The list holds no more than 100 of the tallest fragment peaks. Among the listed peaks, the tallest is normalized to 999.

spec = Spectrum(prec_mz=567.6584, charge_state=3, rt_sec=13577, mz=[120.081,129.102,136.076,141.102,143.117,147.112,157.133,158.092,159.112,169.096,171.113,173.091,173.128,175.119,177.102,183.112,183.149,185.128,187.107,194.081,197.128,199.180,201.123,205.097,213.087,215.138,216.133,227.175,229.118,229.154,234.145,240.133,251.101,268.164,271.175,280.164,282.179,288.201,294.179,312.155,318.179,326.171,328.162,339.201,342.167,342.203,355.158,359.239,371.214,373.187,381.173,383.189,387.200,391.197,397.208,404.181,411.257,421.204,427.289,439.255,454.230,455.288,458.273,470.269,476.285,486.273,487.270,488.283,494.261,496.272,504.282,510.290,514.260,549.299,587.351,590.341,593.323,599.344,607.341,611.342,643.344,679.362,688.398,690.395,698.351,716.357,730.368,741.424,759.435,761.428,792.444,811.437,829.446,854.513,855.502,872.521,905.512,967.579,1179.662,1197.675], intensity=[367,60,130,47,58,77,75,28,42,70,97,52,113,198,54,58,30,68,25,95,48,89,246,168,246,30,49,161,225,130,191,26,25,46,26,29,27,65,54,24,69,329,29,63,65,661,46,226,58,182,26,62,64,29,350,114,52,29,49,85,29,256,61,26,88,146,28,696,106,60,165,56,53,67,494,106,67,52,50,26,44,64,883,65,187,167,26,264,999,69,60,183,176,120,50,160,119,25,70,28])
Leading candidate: FGLSVPDLLATVEALR
Posterior probability: 99%
PTMs: none | Error: +1.5 ppm | Intensity explained: 74% | Cleavages seen: 12 of 15 | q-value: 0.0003 | Order not fixed by the main ion series: F1-G2, S4-V5, P6-D7
Interpreted peaks:
m/z 175.119: y1+
m/z 288.201: y2+
m/z 359.239: y3+
m/z 488.283: y4+
m/z 587.351: y5+
m/z 294.179: y5++
m/z 688.398: y6+
m/z 759.435: y7+
m/z 872.521: y8+
m/z 1197.675: y11+
m/z 599.344: y11++
m/z 205.097: b2+
m/z 318.179: b3+
m/z 504.282: b5+
m/z 716.357: b7+
m/z 829.446: b8+
m/z 158.092: y1-NH3+
m/z 271.175: y2-NH3+
m/z 470.269: y4-H2O+
m/z 741.424: y7-H2O+
m/z 371.214: y7-H2O++
m/z 854.513: y8-H2O+
m/z 855.502: y8-NH3+
m/z 1179.662: y11-H2O+
m/z 590.341: y11-H2O++
m/z 387.200: b4-H2O+
m/z 486.273: b5-H2O+
m/z 698.351: b7-H2O+
m/z 811.437: b8-H2O+
m/z 177.102: a2+
m/z 476.285: a5+
m/z 143.117: internal-GL-CO
m/z 157.133: internal-LA-CO
m/z 159.112: internal-SV-CO
m/z 169.096: internal-SV-H2O
m/z 171.113: internal-GL
m/z 173.091: internal-AT
m/z 173.128: internal-LS-CO
m/z 183.112: internal-LS-H2O
m/z 185.128: internal-LA
m/z 187.107: internal-SV
m/z 197.128: internal-VP
m/z 199.180: internal-LL-CO
m/z 201.123: internal-LS
m/z 213.087: internal-PD
m/z 227.175: internal-LL
m/z 229.118: internal-DL
m/z 312.155: internal-VPD
m/z 326.171: internal-PDL
m/z 342.203: internal-DLL
m/z 439.255: internal-PDLL
m/z 510.290: internal-PDLLA
m/z 611.342: internal-PDLLAT
m/z 120.081: imm F
m/z 487.270: b5-H2O+ isotope

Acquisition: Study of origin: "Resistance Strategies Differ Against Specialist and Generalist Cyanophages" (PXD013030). Sample details: organism: Synechococcus; treatment: cyanophage infection. The peptides result from digestion with trypsin. The fragmentation method was HCD, and the measurements were made on Q Exactive.